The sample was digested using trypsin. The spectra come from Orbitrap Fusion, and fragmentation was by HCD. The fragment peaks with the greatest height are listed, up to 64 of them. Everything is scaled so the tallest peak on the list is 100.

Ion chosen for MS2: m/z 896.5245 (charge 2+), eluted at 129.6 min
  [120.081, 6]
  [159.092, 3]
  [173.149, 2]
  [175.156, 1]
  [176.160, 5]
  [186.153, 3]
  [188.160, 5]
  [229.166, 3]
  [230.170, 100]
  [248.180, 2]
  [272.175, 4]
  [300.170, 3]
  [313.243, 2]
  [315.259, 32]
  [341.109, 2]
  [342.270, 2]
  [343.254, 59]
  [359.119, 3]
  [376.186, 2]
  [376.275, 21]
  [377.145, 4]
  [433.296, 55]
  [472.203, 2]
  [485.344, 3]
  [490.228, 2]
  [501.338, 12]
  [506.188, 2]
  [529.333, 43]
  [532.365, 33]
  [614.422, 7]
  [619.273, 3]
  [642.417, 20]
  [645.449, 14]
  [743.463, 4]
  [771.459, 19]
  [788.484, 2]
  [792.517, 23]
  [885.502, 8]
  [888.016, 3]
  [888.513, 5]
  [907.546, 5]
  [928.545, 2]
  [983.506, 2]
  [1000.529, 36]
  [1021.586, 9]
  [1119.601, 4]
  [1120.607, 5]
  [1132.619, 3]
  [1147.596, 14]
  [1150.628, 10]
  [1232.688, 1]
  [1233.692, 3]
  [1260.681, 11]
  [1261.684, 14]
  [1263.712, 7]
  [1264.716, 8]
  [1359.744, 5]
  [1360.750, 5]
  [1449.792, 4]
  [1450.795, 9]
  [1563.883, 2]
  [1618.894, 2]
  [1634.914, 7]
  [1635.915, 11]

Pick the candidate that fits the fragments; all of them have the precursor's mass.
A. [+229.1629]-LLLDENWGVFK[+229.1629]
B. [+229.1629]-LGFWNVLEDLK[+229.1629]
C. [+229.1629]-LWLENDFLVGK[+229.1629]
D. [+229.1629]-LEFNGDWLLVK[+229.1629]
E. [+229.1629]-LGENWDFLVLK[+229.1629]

(C)
The matched b and y ions number 3 for A, 3 for B, 19 for C, 3 for D and 4 for E.

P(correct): 99%
Fragment ions: whole tag (230.170), b1 (343.254), y2 (433.296), b2 (529.333), b6 (1000.529), y3 (532.365), a1 (315.259), y5 (792.517), y1 (376.275), b3 (642.417), b4 (771.459), y4 (645.449), b7 (1147.596), b8 isotope (1261.684), a2 (501.338), b8 (1260.681), y8 (1150.628), y7 (1021.586), b5 (885.502), y9 isotope (1264.716), y9 (1263.712), a3 (614.422), imm. F (120.081), y6 (907.546), b9 isotope (1360.750), prec-NH3++ isotope (888.513), a7 isotope (1120.607), b9 (1359.744), y10 (1449.792), internal WL-CO (272.175), internal NDF (377.145), a7 (1119.601), a4 (743.463), prec-NH3++ (888.016), imm. W (159.092), internal WL (300.170), y8-H2O (1132.619), internal END (359.119), internal END-H2O (341.109), b6-NH3 (983.506), internal ENDF (506.188), internal DFL (376.186), internal LEND (472.203), internal NDFL (490.228), a8 (1232.688)